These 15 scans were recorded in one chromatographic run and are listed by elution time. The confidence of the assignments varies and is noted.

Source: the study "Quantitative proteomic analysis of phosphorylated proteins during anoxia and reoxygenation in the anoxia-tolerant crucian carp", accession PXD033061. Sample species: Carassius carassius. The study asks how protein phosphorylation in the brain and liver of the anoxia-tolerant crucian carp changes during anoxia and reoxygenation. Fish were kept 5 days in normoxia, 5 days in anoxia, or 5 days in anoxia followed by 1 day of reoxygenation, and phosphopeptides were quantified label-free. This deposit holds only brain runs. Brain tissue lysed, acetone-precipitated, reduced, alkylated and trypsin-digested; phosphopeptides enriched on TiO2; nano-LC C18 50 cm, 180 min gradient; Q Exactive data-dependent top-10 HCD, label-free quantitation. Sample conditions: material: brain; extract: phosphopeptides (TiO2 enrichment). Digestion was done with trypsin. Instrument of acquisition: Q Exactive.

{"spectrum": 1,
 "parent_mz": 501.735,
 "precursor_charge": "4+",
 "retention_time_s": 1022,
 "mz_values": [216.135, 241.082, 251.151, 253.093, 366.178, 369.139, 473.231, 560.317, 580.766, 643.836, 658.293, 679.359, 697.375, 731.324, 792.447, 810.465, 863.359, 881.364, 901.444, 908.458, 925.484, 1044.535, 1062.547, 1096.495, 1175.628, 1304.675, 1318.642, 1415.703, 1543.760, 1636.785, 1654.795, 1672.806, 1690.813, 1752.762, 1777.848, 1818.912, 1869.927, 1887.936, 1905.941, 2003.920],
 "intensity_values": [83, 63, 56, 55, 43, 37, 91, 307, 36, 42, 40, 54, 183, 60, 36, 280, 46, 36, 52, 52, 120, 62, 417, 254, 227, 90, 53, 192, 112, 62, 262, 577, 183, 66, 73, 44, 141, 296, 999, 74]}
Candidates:
1) SKEEQELHDIHS[Phospho]TRSK, 35%
2) SKEEQELHDIHSTRS[Phospho]K, 35%
3) SKEEQELHDIHST[Phospho]RSK, 25%
These differ only in where the modification sits.
Measured neutral mass: 2002.911 Da
Annotation for the first candidate:
* 658.293 = y5
* 580.766 = y9 2+
* 216.135 = b2
* 731.324 = b6
* 1096.495 = b9
* 560.317 = y5-H3PO4
* 697.375 = y6-H3PO4
* 810.465 = y7-H3PO4
* 925.484 = y8-H3PO4
* 1062.547 = y9-H3PO4
* 1175.628 = y10-H3PO4
* 1304.675 = y11-H3PO4
* 1690.813 = y14-H3PO4
* 1818.912 = y15-H3PO4
* 1672.806 = b14-H3PO4
* 1752.762 = b14-H2O
* 2003.920 = parent
* 251.151 = internal-LH
* 253.093 = internal-HD
* 366.178 = internal-LHD

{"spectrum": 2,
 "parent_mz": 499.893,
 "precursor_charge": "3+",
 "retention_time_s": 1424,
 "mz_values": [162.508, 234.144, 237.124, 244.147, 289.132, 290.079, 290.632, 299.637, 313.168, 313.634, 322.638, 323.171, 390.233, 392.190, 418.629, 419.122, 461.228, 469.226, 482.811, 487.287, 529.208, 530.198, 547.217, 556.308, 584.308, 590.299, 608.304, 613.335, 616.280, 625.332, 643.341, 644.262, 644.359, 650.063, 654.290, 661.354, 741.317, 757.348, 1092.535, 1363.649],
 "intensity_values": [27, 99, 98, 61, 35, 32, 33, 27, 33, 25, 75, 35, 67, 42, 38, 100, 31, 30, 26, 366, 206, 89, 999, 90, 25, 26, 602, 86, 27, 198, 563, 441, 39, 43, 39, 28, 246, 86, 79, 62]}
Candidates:
1) KC[Carbamidomethyl]EEPLSS[Phospho]PGVSK, 95%
Mods: carbamidomethylation on C2 and phosphorylation on S8
Backbone bonds with an ion: 8 of 12
Measured neutral mass: 1496.657 Da
Stretches of unproven order: K1-C2, G10-V11, S12-K13
Annotation:
* 234.144 = y2
* 390.233 = y4
* 487.287 = y5
* 244.147 = y5 2+
* 654.290 = y6
* 741.317 = y7
* 289.132 = b2
* 547.217 = b4
* 322.638 = b5 2+
* 757.348 = b6
* 556.308 = y6-H3PO4
* 643.341 = y7-H3PO4
* 529.208 = b4-H2O
* 313.634 = b5-H2O 2+
* 290.079 = internal-C[Carbamidomethyl]E
* 419.122 = internal-C[Carbamidomethyl]EE
* 469.226 = internal-EEPL

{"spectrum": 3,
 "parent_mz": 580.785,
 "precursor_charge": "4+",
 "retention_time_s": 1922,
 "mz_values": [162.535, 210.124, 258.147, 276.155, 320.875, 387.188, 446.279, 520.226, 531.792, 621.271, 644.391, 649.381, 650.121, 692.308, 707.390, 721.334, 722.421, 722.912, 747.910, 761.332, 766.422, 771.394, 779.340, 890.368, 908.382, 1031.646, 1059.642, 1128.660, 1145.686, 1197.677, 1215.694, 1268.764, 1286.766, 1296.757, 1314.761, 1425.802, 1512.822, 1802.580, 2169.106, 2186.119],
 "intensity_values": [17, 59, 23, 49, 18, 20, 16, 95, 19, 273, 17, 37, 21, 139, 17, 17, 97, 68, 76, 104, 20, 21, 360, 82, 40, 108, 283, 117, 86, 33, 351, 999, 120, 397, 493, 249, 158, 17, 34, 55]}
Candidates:
1) IARPIRPSPAS[Phospho]SVESATDEEK, 45%
2) IARPIRPSPASS[Phospho]VESATDEEK, 45%
3) IARPIRPS[Phospho]PASSVESATDEEK, 5%
These differ only in where the modification sits.
Measured neutral mass: 2319.111 Da
Annotation for the first candidate:
* 276.155 = y2
* 520.226 = y4
* 621.271 = y5
* 692.308 = y6
* 779.340 = y7
* 908.382 = y8
* 446.279 = b8 2+
* 1059.642 = b10
* 771.394 = b14 2+
* 258.147 = y2-H2O
* 387.188 = y3-H2O
* 761.332 = y7-H2O
* 890.368 = y8-H2O
* 1128.660 = b11-H3PO4
* 1215.694 = b12-H3PO4
* 1314.761 = b13-H3PO4
* 1031.646 = a10

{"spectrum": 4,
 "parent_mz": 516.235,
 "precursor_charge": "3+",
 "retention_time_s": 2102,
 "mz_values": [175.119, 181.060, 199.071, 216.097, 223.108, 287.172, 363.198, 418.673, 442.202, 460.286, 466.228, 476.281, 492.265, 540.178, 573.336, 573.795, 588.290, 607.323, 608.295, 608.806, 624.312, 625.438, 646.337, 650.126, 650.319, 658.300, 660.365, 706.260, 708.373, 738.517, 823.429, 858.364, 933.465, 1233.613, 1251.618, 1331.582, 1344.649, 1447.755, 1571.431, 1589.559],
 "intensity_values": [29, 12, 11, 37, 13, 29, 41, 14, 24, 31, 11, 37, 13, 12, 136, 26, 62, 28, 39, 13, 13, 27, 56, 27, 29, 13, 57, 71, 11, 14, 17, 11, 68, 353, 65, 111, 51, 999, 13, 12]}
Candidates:
1) RSS[Phospho]EPSYSPISTR, 55%
2) RS[Phospho]SEPSYSPISTR, 40%
These differ only in where the modification sits.
Measured neutral mass: 1545.683 Da
Annotation for the first candidate:
* 175.119 = y1
* 363.198 = y3
* 476.281 = y4
* 573.336 = y5
* 287.172 = y5 2+
* 660.365 = y6
* 823.429 = y7
* 540.178 = b4
* 442.202 = b4-H3PO4
* 706.260 = b6-H2O

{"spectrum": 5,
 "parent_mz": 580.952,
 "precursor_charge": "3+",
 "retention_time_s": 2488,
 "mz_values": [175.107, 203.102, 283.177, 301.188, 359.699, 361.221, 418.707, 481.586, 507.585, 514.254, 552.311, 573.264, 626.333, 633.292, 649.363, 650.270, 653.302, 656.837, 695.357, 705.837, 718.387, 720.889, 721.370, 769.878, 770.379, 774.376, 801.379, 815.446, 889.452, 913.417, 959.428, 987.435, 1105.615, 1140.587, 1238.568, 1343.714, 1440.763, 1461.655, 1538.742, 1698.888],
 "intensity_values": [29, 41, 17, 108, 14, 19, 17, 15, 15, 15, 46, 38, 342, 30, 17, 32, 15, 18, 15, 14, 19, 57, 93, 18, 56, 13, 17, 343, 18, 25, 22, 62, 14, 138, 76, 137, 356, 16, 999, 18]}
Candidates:
1) TTPPTQKPPS[Phospho]PPMPGK, 90%
Mods: phosphorylation on S10
Backbone bonds with an ion: 4 of 15
Measured neutral mass: 1739.834 Da
Stretches of unproven order: P3-K7, P8-S10, P11-M13, P14-K16
Annotation:
* 301.188 = y3
* 626.333 = y6
* 987.435 = y9
* 1538.742 = y14
* 769.878 = y14 2+
* 203.102 = b2
* 283.177 = y3-H2O
* 695.357 = y7-H3PO4
* 889.452 = y9-H3PO4
* 1343.714 = y13-H3PO4
* 1440.763 = y14-H3PO4
* 720.889 = y14-H3PO4 2+
* 175.107 = a2
* 552.311 = internal-PPTQK
* 649.363 = internal-PPTQKP

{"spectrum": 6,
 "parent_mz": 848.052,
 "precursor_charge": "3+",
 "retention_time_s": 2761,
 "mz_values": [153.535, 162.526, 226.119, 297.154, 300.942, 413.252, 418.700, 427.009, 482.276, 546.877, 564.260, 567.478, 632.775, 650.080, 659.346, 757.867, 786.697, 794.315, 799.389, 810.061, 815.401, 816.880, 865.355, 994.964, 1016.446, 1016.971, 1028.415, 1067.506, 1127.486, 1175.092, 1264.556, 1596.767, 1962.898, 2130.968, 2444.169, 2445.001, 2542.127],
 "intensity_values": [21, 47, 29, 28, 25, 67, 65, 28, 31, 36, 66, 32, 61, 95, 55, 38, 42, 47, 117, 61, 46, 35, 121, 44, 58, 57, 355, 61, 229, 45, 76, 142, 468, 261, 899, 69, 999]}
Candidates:
1) ANKVS[Phospho]PTSSGGVIHVYADDSNSEK, 70%
2) ANKVSPTS[Phospho]SGGVIHVYADDSNSEK, 10%
3) ANKVSPTSS[Phospho]GGVIHVYADDSNSEK, 10%
These differ only in where the modification sits.
Measured neutral mass: 2541.134 Da
Annotation for the first candidate:
* 564.260 = y5
* 794.315 = y7
* 865.355 = y8
* 1028.415 = y9
* 1127.486 = y10
* 1264.556 = y11
* 632.775 = y11 2+
* 1962.898 = y19
* 413.252 = b4
* 757.867 = b15 2+
* 2130.968 = y21-H3PO4
* 297.154 = b3-NH3
* 482.276 = b5-H3PO4
* 659.346 = b14-H3PO4 2+
* 815.401 = parent-H3PO4 3+
* 2542.127 = parent

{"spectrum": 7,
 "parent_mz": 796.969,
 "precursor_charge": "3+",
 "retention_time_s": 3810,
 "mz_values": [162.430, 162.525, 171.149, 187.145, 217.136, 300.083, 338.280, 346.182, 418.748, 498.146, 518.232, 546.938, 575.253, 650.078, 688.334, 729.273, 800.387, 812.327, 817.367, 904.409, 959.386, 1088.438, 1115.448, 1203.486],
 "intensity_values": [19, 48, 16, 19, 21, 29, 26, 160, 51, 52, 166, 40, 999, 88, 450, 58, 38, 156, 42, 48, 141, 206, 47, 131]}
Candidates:
1) MIHGEEDFEDS[Phospho]DSEIGGDGGGR, 90%
Mods: phosphorylation on S11
Backbone bonds with an ion: 10 of 21
Measured neutral mass: 2387.885 Da
Stretches of unproven order: M1-D7, S11-D12, G17-D18, G19-R22
Annotation:
* 346.182 = y4
* 518.232 = y6
* 575.253 = y7
* 688.334 = y8
* 817.367 = y9
* 904.409 = y10
* 812.327 = b7
* 959.386 = b8
* 1088.438 = b9
* 1203.486 = b10
* 217.136 = a2

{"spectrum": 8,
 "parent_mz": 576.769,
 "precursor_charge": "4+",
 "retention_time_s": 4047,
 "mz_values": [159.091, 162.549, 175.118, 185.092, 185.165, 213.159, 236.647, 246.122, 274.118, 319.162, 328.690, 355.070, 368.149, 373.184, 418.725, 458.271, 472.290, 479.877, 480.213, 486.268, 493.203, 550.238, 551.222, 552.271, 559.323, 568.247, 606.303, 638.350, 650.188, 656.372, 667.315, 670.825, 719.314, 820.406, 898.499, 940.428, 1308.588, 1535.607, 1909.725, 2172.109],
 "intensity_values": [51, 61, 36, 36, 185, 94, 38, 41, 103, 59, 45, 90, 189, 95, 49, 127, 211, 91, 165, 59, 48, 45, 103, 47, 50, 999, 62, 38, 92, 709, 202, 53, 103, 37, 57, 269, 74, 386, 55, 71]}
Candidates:
1) ARS[Phospho]RDS[Phospho]PIPHEELPSPLSR, 90%
Mods: phosphorylation on S3 and phosphorylation on S6
Backbone bonds with an ion: 6 of 18
Measured neutral mass: 2303.047 Da
Stretches of unproven order: A1-E11, P16-S18
Annotation:
* 175.118 = y1
* 472.290 = y4
* 236.647 = y4 2+
* 559.323 = y5
* 656.372 = y6
* 328.690 = y6 2+
* 898.499 = y8
* 1535.607 = b12
* 550.238 = b13 3+
* 638.350 = y6-H2O
* 368.149 = b6-H3PO4 2+
* 1308.588 = b11-H3PO4
* 719.314 = b12-H3PO4 2+
* 552.271 = parent-H3PO4 4+
* 493.203 = internal-PHEE

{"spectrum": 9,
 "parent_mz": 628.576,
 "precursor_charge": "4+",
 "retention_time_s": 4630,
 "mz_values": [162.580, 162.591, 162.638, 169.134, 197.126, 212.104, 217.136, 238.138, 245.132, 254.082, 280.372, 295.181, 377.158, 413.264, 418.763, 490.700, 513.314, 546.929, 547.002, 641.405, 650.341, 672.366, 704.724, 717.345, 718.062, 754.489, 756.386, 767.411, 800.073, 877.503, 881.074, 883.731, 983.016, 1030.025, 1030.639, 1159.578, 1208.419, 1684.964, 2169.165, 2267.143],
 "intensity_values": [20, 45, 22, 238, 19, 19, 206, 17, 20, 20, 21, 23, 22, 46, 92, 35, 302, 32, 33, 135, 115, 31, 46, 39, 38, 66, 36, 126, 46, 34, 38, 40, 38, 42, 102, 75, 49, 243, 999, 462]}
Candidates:
1) IMGPNFS[Phospho]PGKKEDLYLKPIQR, 90%
Mods: phosphorylation on S7
Backbone bonds with an ion: 7 of 20
Measured neutral mass: 2510.275 Da
Stretches of unproven order: G3-S7, P8-D13, L14-Y15, P18-R21
Annotation:
* 513.314 = y4
* 641.405 = y5
* 754.489 = y6
* 1030.639 = y8
* 1684.964 = y14
* 2267.143 = y19
* 756.386 = y19 3+
* 800.073 = y20 3+
* 245.132 = b2
* 877.503 = y15-H3PO4 2+
* 2169.165 = y19-H3PO4
* 217.136 = a2
* 212.104 = internal-PN

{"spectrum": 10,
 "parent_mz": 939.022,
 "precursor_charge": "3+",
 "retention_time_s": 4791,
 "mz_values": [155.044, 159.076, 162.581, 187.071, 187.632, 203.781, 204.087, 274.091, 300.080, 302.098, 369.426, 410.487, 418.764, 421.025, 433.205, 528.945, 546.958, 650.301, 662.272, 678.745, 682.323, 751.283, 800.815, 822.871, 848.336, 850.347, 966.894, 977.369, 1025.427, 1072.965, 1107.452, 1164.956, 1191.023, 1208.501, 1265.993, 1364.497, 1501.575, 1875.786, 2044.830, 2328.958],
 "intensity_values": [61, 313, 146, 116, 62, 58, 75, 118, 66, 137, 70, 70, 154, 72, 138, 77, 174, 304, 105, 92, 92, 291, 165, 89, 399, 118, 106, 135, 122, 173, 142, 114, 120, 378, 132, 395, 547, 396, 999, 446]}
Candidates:
1) DADSDS[Phospho]VNTMVVHEEEEGEGGDEER, 80%
2) DADS[Phospho]DSVNTMVVHEEEEGEGGDEER, 10%
3) DADSDSVNT[Phospho]MVVHEEEEGEGGDEER, 10%
These differ only in where the modification sits.
Measured neutral mass: 2814.044 Da
Annotation for the first candidate:
* 433.205 = y3
* 662.272 = y6
* 848.336 = y8
* 977.369 = y9
* 1364.497 = y12
* 1501.575 = y13
* 751.283 = y13 2+
* 800.815 = y14 2+
* 850.347 = y15 2+
* 1072.965 = y19 2+
* 187.071 = b2
* 302.098 = b3
* 1107.452 = y20-H3PO4 2+
* 2328.958 = y21-H3PO4
* 1208.501 = y22-H3PO4 2+
* 1265.993 = y23-H3PO4 2+
* 159.076 = a2

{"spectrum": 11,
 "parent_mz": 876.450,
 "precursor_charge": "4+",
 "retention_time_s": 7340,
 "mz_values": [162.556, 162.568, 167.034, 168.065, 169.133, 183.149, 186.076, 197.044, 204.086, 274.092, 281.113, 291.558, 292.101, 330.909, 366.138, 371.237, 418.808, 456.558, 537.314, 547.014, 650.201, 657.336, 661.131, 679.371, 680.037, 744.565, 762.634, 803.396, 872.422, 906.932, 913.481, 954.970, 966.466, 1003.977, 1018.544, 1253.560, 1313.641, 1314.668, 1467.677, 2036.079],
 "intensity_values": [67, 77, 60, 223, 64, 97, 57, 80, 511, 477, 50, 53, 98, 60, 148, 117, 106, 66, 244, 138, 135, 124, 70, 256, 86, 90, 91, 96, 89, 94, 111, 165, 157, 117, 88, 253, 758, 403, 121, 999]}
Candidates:
1) RTLPS[Phospho]PPPDETPVPIVTQAIPHIYTSPGASQR, 55%
Measured neutral mass: 3501.771 Da
Annotation:
* 803.396 = y8
* 966.466 = y9
* 1313.641 = y12
* 657.336 = y12 2+
* 913.481 = y17 2+
* 2036.079 = y19
* 1018.544 = y19 2+
* 679.371 = y19 3+
* 371.237 = b3
* 1467.677 = b13
* 537.314 = b5-H3PO4
* 1253.560 = b11-H2O

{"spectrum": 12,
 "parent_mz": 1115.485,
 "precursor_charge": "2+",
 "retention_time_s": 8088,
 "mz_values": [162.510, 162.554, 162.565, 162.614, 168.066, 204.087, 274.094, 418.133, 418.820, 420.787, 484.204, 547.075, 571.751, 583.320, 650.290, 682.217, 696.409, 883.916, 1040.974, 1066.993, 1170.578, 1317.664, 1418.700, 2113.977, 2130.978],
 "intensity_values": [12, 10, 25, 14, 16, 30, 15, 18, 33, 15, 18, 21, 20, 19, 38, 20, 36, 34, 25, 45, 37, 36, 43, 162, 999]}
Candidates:
1) [Acetyl]-S[Phospho]EKDTETFDVMELAEHVK, 75%
2) [Acetyl]-SEKDT[Phospho]ETFDVMELAEHVK, 10%
These differ only in where the modification sits.
Measured neutral mass: 2228.955 Da
Annotation for the first candidate:
* 583.320 = y5
* 696.409 = y6
* 1170.578 = y10
* 1317.664 = y11
* 1418.700 = y12
* 484.204 = b4-H3PO4

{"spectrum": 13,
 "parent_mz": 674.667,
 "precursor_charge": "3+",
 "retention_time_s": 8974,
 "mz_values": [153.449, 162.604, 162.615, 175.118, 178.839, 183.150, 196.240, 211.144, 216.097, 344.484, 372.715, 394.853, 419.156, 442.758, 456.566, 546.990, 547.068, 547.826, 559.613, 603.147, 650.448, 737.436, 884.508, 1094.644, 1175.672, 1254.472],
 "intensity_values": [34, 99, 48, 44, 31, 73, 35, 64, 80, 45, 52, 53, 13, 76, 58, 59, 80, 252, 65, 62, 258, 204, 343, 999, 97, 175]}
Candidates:
1) SQS[Phospho]FSDPVPIFAQLHLR, 45%
2) SQSFS[Phospho]DPVPIFAQLHLR, 40%
These differ only in where the modification sits.
Measured neutral mass: 2020.979 Da
Annotation for the first candidate:
* 175.118 = y1
* 737.436 = y6
* 884.508 = y7
* 442.758 = y7 2+
* 1094.644 = y9
* 547.826 = y9 2+
* 216.097 = b2
* 183.150 = internal-PI-CO
* 211.144 = internal-PI

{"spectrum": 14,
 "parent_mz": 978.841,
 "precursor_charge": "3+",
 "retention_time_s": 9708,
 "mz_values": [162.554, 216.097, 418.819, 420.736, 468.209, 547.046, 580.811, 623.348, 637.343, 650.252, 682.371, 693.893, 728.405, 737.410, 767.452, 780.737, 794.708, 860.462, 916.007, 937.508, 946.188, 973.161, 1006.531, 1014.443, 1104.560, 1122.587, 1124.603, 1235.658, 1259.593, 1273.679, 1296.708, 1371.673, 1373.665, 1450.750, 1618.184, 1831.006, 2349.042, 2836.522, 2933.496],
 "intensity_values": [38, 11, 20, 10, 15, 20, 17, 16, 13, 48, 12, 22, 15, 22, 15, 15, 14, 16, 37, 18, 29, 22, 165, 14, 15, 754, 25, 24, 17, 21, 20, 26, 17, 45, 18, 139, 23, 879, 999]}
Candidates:
1) [Gln->pyro-Glu]-QLDQLSRLS[Phospho]PGLLSQIPEEVREHVK, 90%
Mods: cyclisation to pyroglutamate on the N-terminus and phosphorylation on S9
Backbone bonds with an ion: 9 of 24
Measured neutral mass: 2933.501 Da
Stretches of unproven order: Q1-Q4, L5-L8, P10-L12, P17-E19, V20-K25
Annotation:
* 767.452 = y6
* 1122.587 = y9
* 1235.658 = y10
* 682.371 = y11 2+
* 1450.750 = y12
* 1831.006 = y16
* 916.007 = y16 2+
* 468.209 = b4
* 937.508 = b8
* 1371.673 = b12
* 1006.531 = b9-H3PO4
* 580.811 = b11-H3PO4 2+
* 1273.679 = b12-H3PO4
* 637.343 = b12-H3PO4 2+
* 693.893 = b13-H3PO4 2+
* 737.410 = b14-H3PO4 2+
* 946.188 = parent-H3PO4 3+
* 973.161 = parent-NH3 3+

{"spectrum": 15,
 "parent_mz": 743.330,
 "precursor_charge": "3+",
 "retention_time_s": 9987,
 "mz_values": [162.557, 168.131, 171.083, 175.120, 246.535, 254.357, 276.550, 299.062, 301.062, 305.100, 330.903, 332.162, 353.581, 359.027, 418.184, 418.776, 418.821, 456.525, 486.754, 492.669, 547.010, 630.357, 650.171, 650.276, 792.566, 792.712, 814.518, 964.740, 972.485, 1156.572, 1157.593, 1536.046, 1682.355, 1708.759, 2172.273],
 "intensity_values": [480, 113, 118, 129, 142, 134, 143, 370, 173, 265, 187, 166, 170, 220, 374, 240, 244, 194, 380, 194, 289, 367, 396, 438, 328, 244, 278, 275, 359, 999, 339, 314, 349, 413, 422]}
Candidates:
1) [Acetyl]-MMLSSS[Phospho]VDVPSPGGMSTVAPR, 40%
2) [Acetyl]-MMLSS[Phospho]SVDVPSPGGMSTVAPR, 25%
3) [Acetyl]-MMLS[Phospho]SSVDVPSPGGMSTVAPR, 15%
4) [Acetyl]-MMLSSSVDVPS[Phospho]PGGMSTVAPR, 5%
These differ only in where the modification sits.
Measured neutral mass: 2226.968 Da
Annotation for the first candidate:
* 175.120 = y1
* 630.357 = y6
* 972.485 = y10
* 486.754 = y10 2+
* 1156.572 = y12
* 305.100 = b2
* 418.184 = b3
* 332.162 = internal-MLS